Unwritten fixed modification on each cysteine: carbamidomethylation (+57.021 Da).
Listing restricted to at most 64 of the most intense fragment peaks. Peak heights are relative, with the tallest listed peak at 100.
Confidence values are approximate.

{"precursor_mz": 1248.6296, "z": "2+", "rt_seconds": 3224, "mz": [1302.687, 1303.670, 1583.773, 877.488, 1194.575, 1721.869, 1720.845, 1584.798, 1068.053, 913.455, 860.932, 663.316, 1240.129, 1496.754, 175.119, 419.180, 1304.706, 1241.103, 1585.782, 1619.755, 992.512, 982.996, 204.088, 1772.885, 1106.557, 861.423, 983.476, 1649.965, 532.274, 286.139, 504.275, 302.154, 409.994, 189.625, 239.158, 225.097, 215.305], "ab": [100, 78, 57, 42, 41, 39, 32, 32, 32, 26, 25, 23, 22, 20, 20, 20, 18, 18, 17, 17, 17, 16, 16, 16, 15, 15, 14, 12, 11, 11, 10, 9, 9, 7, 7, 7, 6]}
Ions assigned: 175.119 -> y1, 877.488 -> y7, 992.512 -> y8, 1106.557 -> y9, 1302.687 -> y11, 1496.754 -> y13, 1583.773 -> y14, 1720.845 -> y15, 860.932 -> y15^2+, 982.996 -> y17^2+, 1068.053 -> y19^2+, 532.274 -> b5, 663.316 -> b6, 913.455 -> b8, 1194.575 -> b11, 1619.755 -> b15, 1240.129 -> parent-17^2+, 225.097 -> int. HS, 286.139 -> int. DGL, 302.154 -> int. GLM, 419.180 -> int. HSGH
Candidate peptides:
- FVDGLMIHSGHPVNDYIQQAVR (99%)
Elemental formula: C111H170N32O32S | Bond coverage: 11 of 21 | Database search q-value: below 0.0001 | Neutral mass: 2495.245 Da

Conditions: Protease for the digest: trypsin. Ion dissociation was performed by HCD.